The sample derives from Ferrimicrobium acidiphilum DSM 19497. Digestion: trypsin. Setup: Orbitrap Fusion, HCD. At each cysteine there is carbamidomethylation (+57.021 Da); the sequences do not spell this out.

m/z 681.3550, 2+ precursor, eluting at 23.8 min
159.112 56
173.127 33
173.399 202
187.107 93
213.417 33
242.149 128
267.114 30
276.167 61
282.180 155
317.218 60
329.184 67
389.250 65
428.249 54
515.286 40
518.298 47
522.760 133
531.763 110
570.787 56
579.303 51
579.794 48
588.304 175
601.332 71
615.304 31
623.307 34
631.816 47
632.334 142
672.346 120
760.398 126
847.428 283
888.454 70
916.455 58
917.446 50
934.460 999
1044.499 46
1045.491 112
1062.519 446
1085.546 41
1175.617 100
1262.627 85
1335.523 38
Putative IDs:
* VSLQSSQNELTR, probability 0.99
Molecular formula: C55H96N18O22; Mass error: +0.6 ppm; Matched intensity: 86%; Bond coverage: 10 of 11; Source protein: NADH-quinone oxidoreductase (nqo3, A0A0D8FYQ4); Location: 238-249; Peptide ends: one end was not made by the enzyme
Fragment matches:
* 159.112 = a2
* 187.107 = b2
* 242.149 = int. LQ
* 276.167 = y2
* 282.180 = b3-18
* 329.184 = int. SLQ
* 389.250 = y3
* 428.249 = b4
* 515.286 = b5
* 518.298 = y4
* 522.760 = y9-18^2
* 531.763 = y9^2
* 579.303 = y10-18^2
* 579.794 = y10-17^2
* 588.304 = y10^2
* 615.304 = y5-17
* 623.307 = y11-17^2
* 631.816 = y11^2
* 632.334 = y5
* 672.346 = prec-18^2
* 760.398 = y6
* 847.428 = y7
* 916.455 = y8-18
* 917.446 = y8-17
* 934.460 = y8
* 1044.499 = y9-18
* 1045.491 = y9-17
* 1062.519 = y9
* 1175.617 = y10
* 1262.627 = y11